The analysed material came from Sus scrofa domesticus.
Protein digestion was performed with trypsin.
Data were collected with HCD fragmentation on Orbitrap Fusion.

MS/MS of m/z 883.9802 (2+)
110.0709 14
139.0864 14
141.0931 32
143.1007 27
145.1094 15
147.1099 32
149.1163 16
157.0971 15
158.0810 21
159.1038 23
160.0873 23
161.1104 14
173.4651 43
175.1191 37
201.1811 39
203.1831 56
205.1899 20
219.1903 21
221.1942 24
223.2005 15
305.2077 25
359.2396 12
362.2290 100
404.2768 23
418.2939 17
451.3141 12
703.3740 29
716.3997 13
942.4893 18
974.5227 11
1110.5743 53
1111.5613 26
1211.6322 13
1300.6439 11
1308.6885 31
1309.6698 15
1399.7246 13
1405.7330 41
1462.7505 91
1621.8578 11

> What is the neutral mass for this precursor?
First m/z − 1.00728, then × 2: 1765.946 Da.

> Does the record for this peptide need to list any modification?
Yes, the peptide has an iTRAQ 8-plex tag on the N-terminus.

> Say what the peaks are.
175.1191 y1 | 359.2396 y3 | 716.3997 y6 | 942.4893 y8 | 1110.5743 y10 | 1211.6322 y11 | 1308.6885 y12 | 1405.7330 y13 | 703.3740 y13^2 | 362.2290 b1

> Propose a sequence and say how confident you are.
{"(itraq8)-GPPTPAPEVEELAR": "very strong"}

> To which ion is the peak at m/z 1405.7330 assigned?
The peak at m/z 1405.7330 belongs to y13, i.e. the last 13 residues (PPTPAPEVEELAR), charge 1+.

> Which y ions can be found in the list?
y1, y3, y6, y8, y10, y11, y12 and y13.